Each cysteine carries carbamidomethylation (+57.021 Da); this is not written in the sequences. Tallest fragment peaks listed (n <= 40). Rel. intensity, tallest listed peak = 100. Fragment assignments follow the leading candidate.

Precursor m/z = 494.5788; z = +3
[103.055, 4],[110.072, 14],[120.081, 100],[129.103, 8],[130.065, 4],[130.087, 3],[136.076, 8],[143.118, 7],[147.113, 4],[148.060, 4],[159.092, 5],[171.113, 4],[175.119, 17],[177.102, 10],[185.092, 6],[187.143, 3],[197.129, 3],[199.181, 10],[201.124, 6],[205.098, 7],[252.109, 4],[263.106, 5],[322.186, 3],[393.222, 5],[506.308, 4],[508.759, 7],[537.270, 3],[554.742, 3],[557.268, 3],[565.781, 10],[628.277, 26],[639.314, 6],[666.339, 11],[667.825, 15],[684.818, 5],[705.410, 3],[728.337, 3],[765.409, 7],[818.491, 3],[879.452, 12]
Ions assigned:
y1	175.119
y2	322.186
y3	393.222
y4	506.308
y5	666.339
y6	765.409
y7	879.452
y8^2	508.759
y9^2	537.270
y10^2	565.781
y11^2	639.314
y12^2	667.825
b2	205.098
y10-NH3^2	557.268
a2	177.102
int HN	252.109
imm. H	110.072
imm. F	120.081
Assignment: FGFGGHNVCLAFR
Reliability: secure
Mass error: +7.5 ppm; Intensity explained: 66%; Stretches of unproven order: none

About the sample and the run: The digesting enzyme was trypsin. Spectra were acquired by HCD fragmentation; the instrument was Q Exactive.